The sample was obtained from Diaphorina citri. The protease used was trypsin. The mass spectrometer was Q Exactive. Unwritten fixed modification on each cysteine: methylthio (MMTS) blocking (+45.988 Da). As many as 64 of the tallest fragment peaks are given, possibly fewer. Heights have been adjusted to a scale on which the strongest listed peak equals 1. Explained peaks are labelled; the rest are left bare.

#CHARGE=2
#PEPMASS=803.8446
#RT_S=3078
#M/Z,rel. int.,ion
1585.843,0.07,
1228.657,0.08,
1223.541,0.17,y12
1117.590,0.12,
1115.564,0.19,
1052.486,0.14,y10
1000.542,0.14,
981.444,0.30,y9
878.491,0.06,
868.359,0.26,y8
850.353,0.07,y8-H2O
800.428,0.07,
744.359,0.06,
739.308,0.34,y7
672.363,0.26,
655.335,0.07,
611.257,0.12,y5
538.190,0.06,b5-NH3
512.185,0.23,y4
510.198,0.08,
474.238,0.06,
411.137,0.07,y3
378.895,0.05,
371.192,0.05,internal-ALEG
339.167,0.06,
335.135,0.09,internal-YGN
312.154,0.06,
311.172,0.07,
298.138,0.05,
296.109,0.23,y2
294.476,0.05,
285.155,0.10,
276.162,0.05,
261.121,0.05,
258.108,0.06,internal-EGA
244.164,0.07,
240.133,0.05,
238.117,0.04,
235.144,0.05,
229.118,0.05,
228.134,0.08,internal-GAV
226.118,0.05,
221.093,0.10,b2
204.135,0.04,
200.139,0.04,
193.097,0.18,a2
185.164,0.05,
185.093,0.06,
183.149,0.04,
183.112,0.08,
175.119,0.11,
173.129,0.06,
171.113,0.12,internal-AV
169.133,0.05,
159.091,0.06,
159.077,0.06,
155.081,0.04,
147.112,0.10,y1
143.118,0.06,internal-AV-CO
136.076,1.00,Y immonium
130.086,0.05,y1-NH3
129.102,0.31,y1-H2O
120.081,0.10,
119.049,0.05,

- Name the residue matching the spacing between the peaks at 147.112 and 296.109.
  It works out to 148.997, which fits cysteine (C) with methylthio (MMTS) blocking (residue mass 148.997).

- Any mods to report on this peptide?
  The answer is no.

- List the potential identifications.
  GYYGNALEGAVTDCK
Confidence: 0.99

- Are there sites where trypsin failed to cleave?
  No missed sites.

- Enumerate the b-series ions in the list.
  b2.

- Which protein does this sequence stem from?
  LOW QUALITY PROTEIN: laminin subunit gamma-1 (LOC103508584, A0A3Q0IWC8), residues 727 to 741.

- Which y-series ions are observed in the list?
  y1, y2, y3, y4, y5, y7, y8, y9, y10 and y12.